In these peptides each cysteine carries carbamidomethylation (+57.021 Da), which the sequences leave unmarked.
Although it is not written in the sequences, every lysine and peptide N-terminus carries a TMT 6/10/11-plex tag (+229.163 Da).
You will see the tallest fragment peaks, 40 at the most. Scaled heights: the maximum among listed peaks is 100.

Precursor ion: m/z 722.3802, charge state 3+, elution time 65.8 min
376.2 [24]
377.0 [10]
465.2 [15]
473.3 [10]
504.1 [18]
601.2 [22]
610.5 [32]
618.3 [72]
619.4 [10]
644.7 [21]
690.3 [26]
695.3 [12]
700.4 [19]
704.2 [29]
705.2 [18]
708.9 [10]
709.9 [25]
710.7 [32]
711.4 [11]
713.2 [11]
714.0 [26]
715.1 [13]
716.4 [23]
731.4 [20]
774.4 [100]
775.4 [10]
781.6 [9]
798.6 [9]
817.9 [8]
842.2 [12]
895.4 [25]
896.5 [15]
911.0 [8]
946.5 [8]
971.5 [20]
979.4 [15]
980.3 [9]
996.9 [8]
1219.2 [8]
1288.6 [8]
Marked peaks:
  774.4 b13++
  618.3 y3
  610.5 b10++
  895.4 b15++
  376.2 y1
  716.4 precursor-H2O+++
  644.7 b11-H2O++
  731.4 y4
  971.5 b8
  504.1 y2
  842.2 b7
  619.4 y3 13C
  708.9 b12-H2O++
  946.5 y6
  1219.2 b10
Sequences that fit:
1. GDGAALQEM[Oxidation]TSQINQK: 99%
Modifications: oxidation on M9 | Molecular formula: C84[13C]8H155N23[15N]2O32S | Calculated mass: 2164.1200 Da | Mass error: -0.6 ppm | Share of listed intensity explained: 52% | Backbone bonds with an ion: 7 of 15 | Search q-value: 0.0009 | Observed mass: 2164.119 Da

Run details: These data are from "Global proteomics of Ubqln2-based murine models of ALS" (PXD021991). Species in the dataset: Homo sapiens and Mus musculus. Sample details: material: hippocampus; tmt channels: Ubqln2 knockout and wild type littermates mixed; method: TMT10-plex SPS-MS3, Orbitrap Fusion; fraction: 11. Digestion: trypsin. Peptides were fragmented with CID. MS2 resolution: low (0.5 m/z tolerance).